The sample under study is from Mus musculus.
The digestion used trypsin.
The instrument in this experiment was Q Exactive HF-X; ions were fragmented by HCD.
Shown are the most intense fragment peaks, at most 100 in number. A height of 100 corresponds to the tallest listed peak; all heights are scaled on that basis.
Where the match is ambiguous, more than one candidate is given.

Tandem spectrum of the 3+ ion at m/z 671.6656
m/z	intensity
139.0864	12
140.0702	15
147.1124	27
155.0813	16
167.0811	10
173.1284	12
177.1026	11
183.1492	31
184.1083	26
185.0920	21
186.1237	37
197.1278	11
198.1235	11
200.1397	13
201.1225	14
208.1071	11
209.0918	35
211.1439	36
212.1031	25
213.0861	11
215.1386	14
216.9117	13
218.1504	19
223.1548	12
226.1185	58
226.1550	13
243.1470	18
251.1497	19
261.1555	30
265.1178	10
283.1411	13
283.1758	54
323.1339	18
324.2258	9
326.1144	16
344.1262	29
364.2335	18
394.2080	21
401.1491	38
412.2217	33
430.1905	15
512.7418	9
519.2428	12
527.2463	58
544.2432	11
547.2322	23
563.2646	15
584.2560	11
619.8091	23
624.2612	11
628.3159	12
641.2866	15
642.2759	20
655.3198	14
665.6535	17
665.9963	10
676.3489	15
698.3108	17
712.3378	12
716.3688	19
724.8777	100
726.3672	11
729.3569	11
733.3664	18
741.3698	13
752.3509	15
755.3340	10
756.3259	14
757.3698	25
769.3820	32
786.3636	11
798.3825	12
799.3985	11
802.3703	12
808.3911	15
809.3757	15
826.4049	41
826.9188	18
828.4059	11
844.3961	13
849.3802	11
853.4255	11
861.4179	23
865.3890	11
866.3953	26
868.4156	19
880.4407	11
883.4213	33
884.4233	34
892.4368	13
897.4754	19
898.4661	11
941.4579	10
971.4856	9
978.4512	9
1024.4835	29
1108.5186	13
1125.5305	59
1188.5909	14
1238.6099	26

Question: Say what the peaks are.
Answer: {"y1": 147.1124, "y2": 261.1555, "y6": 733.3664, "y7": 861.4179, "y8": 1024.4835, "y8++": 512.7418, "y9": 1125.5305, "y9++": 563.2646, "y10": 1238.6099, "y10++": 619.8091, "y11++": 676.3489, "y12++": 724.8777, "y14++": 826.9188, "y15++": 892.4368, "y2-H2O": 243.1470, "y7-NH3": 844.3961, "y9-NH3": 1108.5186, "y12-NH3++": 716.3688, "y15-H2O++": 883.4213, "b2-H2O": 212.1031, "b2-NH3": 213.0861, "b3-NH3": 344.1262, "b4-NH3": 401.1491, "b5-H2O": 547.2322, "b7-H2O": 757.3698, "b9-H2O": 971.4856, "b15-NH3++": 868.4156, "prec-H2O+++": 665.6535, "prec-NH3+++": 665.9963, "int. PLL": 324.2258}

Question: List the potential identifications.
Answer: {"QTMGFPLLTYQNRSDNK": "99%"}

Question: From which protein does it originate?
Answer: DNA-directed RNA polymerase I subunit RPA2 (Polr1b, P70700), residues 694 to 710.